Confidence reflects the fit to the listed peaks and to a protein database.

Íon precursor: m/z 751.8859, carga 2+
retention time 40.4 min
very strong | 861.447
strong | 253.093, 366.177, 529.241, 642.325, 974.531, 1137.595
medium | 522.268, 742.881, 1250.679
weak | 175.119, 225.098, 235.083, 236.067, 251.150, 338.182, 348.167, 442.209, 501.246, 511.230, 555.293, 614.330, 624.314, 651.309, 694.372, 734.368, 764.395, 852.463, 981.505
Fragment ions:
m/z 861.447: y7+
m/z 366.177: b3+
m/z 253.093: b2+
m/z 642.325: b5+
m/z 529.241: b4+
m/z 1137.595: y9+
m/z 974.531: y8+
m/z 1250.679: y10+
m/z 522.268: y4+
m/z 742.881: p-H2O++
m/z 614.330: a5+
m/z 694.372: y11++
m/z 501.246: a4+
m/z 981.505: b8+
m/z 348.167: b3-H2O+
m/z 511.230: b4-H2O+
m/z 624.314: b5-H2O+
m/z 225.098: a2+
m/z 651.309: y5+
m/z 235.083: b2-H2O+
m/z 764.395: y6+
m/z 338.182: y2+
m/z 251.150: internal-HL
m/z 175.119: y1+
m/z 852.463: b7+
Assignment: DHLYLPLEPSYR
Estimated confidence: confident, 99%
Modified residues: none
Matched intensity: 98%
Neutral mass: 1501.757 Da
Order not fixed by the main ion series: P9-S10

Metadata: Recorded for this sample: run type: standard. The technique used to fragment the peptides was HCD. Material: synthetic peptides.